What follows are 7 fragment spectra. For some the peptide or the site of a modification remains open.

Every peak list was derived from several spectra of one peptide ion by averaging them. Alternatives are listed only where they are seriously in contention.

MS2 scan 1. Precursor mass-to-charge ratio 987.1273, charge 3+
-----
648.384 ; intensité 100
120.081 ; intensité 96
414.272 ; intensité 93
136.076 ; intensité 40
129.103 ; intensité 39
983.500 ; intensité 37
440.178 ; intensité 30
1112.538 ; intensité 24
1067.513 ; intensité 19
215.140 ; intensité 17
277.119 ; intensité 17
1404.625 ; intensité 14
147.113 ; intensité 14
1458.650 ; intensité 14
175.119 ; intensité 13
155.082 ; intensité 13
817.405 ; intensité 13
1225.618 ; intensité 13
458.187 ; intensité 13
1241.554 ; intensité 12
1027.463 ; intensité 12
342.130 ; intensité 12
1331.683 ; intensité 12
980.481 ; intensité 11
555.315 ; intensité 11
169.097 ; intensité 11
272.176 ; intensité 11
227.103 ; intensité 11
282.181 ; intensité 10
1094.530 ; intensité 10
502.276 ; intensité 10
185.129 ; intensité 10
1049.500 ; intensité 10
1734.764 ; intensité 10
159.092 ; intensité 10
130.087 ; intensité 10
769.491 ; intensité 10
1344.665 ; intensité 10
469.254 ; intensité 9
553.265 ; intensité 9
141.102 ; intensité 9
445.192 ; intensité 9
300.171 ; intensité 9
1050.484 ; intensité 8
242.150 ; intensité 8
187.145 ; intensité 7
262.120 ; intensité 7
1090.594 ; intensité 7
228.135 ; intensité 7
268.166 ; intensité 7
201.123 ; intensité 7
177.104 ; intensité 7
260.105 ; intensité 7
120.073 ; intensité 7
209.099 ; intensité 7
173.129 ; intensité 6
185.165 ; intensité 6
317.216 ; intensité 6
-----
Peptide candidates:
1) KPESIFDYSFEDFEIEGYDPHPGIK (confidence 0.99)
Annotated peaks: 147.11 y1, 317.22 y3, 414.27 y4, 648.38 y6, 983.50 y9, 1112.54 y10, 1225.62 y11, 555.32 b5, 817.41 b7, 980.48 b8, 1067.51 b9, 1458.65 b12, 1734.76 b14, 129.10 y1-18, 130.09 y1-17, 1094.53 y10-18, 169.10 b3-18^2, 1049.50 b9-18, 1050.48 b9-17, 155.08 int(PG), 173.13 int(SI-28), 201.12 int(SI), 227.10 int(PE), 268.17 int(PGI), 277.12 int(FE), 502.28 int(PHPGI), 120.08 imm(F), 136.08 imm(Y)

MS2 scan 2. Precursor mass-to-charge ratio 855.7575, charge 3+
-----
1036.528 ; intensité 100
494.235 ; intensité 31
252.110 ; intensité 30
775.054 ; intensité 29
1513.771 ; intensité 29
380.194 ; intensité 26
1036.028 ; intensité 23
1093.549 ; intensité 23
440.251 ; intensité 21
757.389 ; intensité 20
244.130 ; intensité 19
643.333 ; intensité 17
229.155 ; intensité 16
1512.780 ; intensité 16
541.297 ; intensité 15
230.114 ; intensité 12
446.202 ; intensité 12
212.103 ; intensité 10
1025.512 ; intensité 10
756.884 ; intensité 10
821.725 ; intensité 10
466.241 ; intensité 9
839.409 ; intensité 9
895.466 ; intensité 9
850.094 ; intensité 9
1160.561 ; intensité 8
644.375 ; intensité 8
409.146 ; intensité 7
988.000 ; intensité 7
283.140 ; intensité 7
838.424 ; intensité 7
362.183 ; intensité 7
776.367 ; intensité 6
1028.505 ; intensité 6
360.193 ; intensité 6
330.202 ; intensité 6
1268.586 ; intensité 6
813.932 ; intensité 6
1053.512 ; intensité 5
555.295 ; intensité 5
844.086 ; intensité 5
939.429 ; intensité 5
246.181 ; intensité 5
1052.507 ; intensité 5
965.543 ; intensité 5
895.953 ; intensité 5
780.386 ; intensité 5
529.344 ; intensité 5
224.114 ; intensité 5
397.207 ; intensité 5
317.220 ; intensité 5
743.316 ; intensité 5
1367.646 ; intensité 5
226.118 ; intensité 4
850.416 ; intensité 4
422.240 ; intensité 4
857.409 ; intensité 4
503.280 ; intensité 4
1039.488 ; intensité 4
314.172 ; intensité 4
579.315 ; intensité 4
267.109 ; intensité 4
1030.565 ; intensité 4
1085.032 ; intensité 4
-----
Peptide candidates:
1) LEHNPGQYIPEELRQ[+0.9840]AGEGEAVK (confidence 0.90)
Annotated peaks: 246.18 y2, 317.22 y3, 503.28 y5, 1513.77 y14, 757.39 y14^2, 813.93 y15^2, 895.47 y16^2, 988.00 y18^2, 1036.53 y19^2, 1093.55 y20^2, 775.05 y21^3, 380.19 b3, 494.24 b4, 776.37 b7, 939.43 b8, 1052.51 b9, 1160.56 b21^2, 229.16 y2-17, 1028.51 y10-17, 1085.03 y20-17^2, 362.18 b3-18, 466.24 a4, 850.09 precursor-17^3, 212.10 int(NP), 224.11 int(HN-28), 252.11 int(HN), 267.11 int(EH), 283.14 int(PGQ), 446.20 int(PGQY), 850.42 precursor-17^3 M+1, 895.95 y16^2 M+1, 1053.51 b9 M+1

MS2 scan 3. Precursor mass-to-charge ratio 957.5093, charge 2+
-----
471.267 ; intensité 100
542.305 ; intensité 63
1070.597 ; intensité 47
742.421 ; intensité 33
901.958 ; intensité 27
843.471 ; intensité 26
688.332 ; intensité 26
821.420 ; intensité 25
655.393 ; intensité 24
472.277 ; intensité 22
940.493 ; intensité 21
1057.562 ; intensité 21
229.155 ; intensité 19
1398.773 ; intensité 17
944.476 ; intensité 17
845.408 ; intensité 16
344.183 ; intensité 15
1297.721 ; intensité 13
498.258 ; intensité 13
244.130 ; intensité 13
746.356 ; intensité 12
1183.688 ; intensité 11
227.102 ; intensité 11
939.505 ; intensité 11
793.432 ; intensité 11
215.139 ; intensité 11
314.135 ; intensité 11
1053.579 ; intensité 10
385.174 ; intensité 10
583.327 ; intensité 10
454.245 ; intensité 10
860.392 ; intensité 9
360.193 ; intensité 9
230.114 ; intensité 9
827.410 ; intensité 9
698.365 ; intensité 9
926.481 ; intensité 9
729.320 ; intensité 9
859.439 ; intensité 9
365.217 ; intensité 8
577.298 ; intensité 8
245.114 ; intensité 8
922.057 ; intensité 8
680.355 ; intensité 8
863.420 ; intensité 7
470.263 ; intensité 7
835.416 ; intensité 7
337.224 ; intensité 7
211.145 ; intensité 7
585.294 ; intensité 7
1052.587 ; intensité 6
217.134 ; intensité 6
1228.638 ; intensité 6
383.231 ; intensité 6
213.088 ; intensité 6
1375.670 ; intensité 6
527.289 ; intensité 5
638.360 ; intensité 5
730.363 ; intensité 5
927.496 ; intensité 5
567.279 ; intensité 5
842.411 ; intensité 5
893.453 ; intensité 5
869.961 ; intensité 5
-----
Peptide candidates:
1) LGN[+0.9840]MVTNLINTSIAPAQR (confidence 0.99)
Annotated peaks: 471.27 y4, 542.31 y5, 655.39 y6, 742.42 y7, 843.47 y8, 1070.60 y10, 1183.69 y11, 1297.72 y12, 1398.77 y13, 454.25 y4-17, 638.36 y6-17, 1052.59 y10-18, 527.29 y10-17^2, 939.51 b9-18, 940.49 b9-17, 472.28 y4 M+1

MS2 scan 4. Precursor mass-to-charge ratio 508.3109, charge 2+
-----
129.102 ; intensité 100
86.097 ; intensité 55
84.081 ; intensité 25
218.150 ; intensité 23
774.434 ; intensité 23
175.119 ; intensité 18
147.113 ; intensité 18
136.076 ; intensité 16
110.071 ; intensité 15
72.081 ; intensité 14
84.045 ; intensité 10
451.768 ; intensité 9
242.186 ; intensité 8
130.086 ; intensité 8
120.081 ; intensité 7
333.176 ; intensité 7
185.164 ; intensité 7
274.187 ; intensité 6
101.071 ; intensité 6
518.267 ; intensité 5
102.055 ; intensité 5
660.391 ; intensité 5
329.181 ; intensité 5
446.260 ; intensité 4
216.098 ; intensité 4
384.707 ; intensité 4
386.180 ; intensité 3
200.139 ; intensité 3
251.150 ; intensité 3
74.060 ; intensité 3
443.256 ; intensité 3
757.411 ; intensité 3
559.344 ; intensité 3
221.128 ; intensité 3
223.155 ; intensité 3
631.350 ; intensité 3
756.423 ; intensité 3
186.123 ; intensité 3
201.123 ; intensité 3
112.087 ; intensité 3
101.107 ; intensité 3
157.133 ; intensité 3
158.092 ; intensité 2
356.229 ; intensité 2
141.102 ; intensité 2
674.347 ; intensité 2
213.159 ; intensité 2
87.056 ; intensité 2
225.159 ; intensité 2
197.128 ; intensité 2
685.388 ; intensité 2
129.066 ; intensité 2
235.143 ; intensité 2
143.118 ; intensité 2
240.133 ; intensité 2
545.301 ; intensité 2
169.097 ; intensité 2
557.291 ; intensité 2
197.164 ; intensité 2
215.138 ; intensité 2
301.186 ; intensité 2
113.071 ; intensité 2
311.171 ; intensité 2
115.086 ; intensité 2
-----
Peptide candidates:
1) LKNTLIDAK (confidence 0.99)
Annotated peaks: 147.11 y1, 218.15 y2, 333.18 y3, 446.26 y4, 559.34 y5, 660.39 y6, 774.43 y7, 451.77 y8^2, 242.19 b2, 356.23 b3, 129.10 y1-18, 130.09 y1-17, 200.14 y2-18, 201.12 y2-17, 756.42 y7-18, 757.41 y7-17, 443.26 y8-17^2, 225.16 b2-17, 311.17 int(NTL-18), 329.18 int(NTL), 74.06 imm(T), 84.08 imm(K-17), 86.10 imm(L/I), 87.06 imm(N), 101.11 imm(K)

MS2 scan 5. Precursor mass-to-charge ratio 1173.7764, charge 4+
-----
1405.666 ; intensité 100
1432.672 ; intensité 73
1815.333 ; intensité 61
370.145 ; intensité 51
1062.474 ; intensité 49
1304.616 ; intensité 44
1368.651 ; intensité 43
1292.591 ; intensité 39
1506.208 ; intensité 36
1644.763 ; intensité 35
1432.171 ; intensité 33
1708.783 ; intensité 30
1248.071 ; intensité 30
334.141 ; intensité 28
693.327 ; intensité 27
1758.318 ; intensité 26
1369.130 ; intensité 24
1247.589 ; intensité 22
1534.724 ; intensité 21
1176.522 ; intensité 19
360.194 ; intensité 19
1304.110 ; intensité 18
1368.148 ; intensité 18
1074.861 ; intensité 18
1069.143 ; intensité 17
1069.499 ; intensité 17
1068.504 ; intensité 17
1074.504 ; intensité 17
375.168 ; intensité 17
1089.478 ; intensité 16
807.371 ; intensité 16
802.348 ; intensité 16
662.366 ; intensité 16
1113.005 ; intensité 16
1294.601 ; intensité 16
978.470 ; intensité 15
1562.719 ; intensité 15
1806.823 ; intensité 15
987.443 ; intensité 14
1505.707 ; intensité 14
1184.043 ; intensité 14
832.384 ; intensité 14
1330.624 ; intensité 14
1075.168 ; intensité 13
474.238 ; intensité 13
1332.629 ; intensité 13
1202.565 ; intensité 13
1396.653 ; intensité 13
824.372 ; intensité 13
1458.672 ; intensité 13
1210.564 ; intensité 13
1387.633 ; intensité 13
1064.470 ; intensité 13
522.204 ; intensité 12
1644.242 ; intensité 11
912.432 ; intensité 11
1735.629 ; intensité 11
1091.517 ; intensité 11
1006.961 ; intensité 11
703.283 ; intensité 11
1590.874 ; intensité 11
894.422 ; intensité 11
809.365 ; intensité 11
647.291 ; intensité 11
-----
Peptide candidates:
1) LGWSQYHDTGFIPNN[+0.9840]GPTHENQLGAGAFGGYQVN[+0.9840]PYVGFEMGY (confidence 0.35)
2) LGWSQYHDTGFIPNNGPTHEN[+0.9840]QLGAGAFGGYQVN[+0.9840]PYVGFEMGY (confidence 0.35)
3) LGWSQYHDTGFIPN[+0.9840]NGPTHENQLGAGAFGGYQVN[+0.9840]PYVGFEMGY (confidence 0.15)
The doubt is over which residue is modified.
Annotated peaks for the first candidate: 370.15 y3, 703.28 y6, 802.35 y7, 1062.47 y9, 1644.24 y31^2, 987.44 b8, 1292.59 b11, 1405.67 b12, 1184.04 b21^2, 1248.07 b22^2, 832.38 b22^3, 1304.62 b23^2, 1368.65 b25^2, 1432.67 b27^2, 1506.21 b28^2, 1534.72 b29^2, 1644.76 b31^2, 1708.78 b32^2, 1758.32 b33^2, 1330.62 b37^3, 1806.82 b34-18^2, 334.14 int(GFE), 360.19 int(PYV), 693.33 int(PYVGFE), 1369.13 b25^2 M+1

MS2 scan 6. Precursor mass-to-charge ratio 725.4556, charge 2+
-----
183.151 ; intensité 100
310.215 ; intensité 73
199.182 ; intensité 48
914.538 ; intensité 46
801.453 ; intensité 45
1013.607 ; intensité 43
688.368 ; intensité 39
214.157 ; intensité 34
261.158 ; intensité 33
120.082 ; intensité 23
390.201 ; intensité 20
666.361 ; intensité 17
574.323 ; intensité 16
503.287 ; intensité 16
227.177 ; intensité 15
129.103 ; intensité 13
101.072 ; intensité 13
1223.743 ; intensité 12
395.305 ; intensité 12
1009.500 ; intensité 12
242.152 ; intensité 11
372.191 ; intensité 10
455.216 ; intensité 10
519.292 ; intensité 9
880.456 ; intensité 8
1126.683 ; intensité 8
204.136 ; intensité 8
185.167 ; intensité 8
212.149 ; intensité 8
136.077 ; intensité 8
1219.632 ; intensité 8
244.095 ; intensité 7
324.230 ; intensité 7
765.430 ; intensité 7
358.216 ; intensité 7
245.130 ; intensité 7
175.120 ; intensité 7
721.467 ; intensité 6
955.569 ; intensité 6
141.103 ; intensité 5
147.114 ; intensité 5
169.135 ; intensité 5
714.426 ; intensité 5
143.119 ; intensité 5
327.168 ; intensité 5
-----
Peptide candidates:
1) LIPLVILNALEGKG (confidence 0.99)
Annotated peaks: 204.14 y2, 261.16 y3, 390.20 y4, 503.29 y5, 574.32 y6, 688.37 y7, 801.45 y8, 914.54 y9, 1013.61 y10, 1126.68 y11, 1223.74 y12, 227.18 b2, 324.23 b3, 372.19 y4-18, 199.18 a2, 310.22 int(PLV)

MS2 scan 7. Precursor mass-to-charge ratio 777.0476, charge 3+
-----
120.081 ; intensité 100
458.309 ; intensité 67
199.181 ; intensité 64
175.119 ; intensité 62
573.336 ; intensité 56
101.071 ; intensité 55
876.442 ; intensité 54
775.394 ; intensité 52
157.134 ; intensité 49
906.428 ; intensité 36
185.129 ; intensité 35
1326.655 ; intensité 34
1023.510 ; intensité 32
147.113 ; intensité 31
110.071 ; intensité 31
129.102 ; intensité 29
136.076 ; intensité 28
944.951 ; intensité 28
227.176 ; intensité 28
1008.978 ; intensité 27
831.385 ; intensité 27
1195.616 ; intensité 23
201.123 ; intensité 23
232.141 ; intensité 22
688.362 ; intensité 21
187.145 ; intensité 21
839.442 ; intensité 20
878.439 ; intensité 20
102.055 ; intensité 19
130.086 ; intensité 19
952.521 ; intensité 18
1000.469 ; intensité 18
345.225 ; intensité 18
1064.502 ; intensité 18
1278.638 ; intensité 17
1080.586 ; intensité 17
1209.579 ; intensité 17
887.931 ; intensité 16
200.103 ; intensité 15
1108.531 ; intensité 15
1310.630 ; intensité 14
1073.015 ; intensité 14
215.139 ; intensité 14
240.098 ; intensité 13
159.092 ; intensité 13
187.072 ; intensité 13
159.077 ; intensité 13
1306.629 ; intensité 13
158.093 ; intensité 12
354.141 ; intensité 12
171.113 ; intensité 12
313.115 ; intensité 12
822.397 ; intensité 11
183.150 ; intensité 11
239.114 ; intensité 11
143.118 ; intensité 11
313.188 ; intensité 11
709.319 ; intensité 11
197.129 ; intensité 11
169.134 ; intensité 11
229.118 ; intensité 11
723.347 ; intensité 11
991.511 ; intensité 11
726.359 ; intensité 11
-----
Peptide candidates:
1) LAQQNLSEITGEFTSDDLLGR and a sodium ion in place of a proton (+21.982 Da), position not fixed by the fragments (confidence 0.99)
Annotated peaks: 175.12 y1, 232.14 y2, 345.23 y3, 458.31 y4, 573.34 y5, 688.36 y6, 775.39 y7, 876.44 y8, 1023.51 y9, 1209.58 y11, 1310.63 y12, 831.39 y15^2, 887.93 y16^2, 944.95 y17^2, 1008.98 y18^2, 1073.02 y19^2, 1108.53 y20^2, 185.13 b2, 313.19 b3, 906.43 b8, 1306.63 b12, 158.09 y1-17, 1000.47 y18-17^2, 1064.50 y19-17^2, 157.13 a2, 878.44 a8, 1278.64 a12, 143.12 int(LG-28), 159.08 int(TG), 171.11 int(LG), 187.07 int(GE), 187.15 int(IT-28), 197.13 int(IT-18), 199.18 int(LL-28), 200.10 int(AQ), 201.12 int(LS), 215.14 int(IT), 227.18 int(LL), 229.12 int(DL), 101.07 imm(Q), 102.06 imm(E), 120.08 imm(F)

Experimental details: Sample organism: Escherichia coli. Acquired with HCD fragmentation.